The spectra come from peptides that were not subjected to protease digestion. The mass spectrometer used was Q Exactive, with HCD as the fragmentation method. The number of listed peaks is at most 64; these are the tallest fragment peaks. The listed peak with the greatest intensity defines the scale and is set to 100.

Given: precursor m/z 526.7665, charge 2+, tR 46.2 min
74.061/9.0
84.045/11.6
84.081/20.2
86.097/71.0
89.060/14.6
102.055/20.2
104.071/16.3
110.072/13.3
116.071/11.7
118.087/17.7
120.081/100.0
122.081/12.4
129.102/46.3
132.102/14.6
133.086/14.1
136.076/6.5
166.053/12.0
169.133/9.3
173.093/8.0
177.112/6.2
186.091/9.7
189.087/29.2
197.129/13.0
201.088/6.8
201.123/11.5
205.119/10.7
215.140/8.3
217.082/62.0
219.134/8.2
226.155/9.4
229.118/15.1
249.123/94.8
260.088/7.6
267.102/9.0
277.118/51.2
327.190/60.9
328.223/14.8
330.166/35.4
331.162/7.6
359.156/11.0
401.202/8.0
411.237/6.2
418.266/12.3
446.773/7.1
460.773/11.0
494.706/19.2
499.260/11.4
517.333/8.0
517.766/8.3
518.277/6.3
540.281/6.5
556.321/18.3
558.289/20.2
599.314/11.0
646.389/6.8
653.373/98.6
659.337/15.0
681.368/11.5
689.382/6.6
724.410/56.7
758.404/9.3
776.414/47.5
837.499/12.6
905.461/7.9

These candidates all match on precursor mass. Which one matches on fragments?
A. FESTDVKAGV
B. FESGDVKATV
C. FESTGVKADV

Option B. The counts of b and y ions that match are 5 for A, 8 for B and 5 for C.

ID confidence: 99%
Annotated peaks: Imm-T (74.06), Imm-E-18 (84.05), Imm-K-17 (84.08), Imm-E (102.06), y1 (118.09), Imm-F (120.08), y2-18 (201.12), y2 (219.13), a2 (249.12), int. SGD (260.09), b2 (277.12), int. SGDV (359.16), y4 (418.27), y5 (517.33), precursor-18^2 (517.77), y7 (689.38), y8-18 (758.40), y8 (776.41), y9 (905.46)